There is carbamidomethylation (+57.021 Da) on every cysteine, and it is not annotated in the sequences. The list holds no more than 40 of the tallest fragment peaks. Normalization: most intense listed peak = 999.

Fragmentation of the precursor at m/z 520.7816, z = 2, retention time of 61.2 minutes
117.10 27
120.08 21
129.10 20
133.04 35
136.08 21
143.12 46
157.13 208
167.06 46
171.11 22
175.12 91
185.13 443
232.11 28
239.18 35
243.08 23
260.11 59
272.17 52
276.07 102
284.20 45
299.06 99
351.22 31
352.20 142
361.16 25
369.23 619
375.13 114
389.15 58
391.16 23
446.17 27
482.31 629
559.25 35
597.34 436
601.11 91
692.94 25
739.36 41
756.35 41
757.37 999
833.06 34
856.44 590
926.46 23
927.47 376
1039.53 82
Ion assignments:
  757.37 y6
  482.31 y4
  369.23 y3
  856.44 y7
  185.13 b2
  597.34 y5
  927.47 y8
  157.13 a2
  352.20 y3-NH3
  375.13 VCD internal
  276.07 CD internal
  175.12 y1
  260.11 VC internal
  389.15 CDI internal
  272.17 y2
  143.12 AV-CO internal
  284.20 b3
  739.36 y6-H2O
  559.25 b5
  133.04 immonium C(cam)
  351.22 y3-H2O
  232.11 VC-CO internal
  446.17 AVCD internal
  171.11 AV internal
Peptide: IAVCDIPPR (99%)
Chemical formula: C45H77N13O13S
Precursor mass error: +0.2 ppm
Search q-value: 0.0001
Protein: Tubulin beta chain (g.28965, A0A1B6FQ04)

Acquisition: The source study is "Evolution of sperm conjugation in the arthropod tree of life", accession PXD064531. Experimental condition: organism: Cuerna striata; material: spermatostyles (pooled from several males); extract: SDS-PAGE gel slice, in-gel tryptic digest; fraction: gel slice 3. The proteins had been digested by trypsin. Spectra were acquired on Orbitrap Fusion Lumos.